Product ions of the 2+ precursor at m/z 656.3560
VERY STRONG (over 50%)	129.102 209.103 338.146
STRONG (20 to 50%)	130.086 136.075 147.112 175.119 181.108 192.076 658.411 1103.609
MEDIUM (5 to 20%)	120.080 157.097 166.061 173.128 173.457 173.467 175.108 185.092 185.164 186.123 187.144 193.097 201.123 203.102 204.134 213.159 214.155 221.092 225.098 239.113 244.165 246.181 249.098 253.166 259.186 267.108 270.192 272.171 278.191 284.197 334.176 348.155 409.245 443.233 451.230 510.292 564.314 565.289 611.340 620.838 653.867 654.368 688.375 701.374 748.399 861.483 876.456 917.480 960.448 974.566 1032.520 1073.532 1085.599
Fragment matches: no ion series assigned
First choice: no peptide assigned
Observed mass: 1310.697 Da

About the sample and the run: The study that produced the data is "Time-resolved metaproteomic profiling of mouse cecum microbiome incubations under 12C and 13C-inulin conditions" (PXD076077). The proteins underwent trypsin digestion. Tandem mass spectra were obtained on Orbitrap Fusion by means of HCD fragmentation.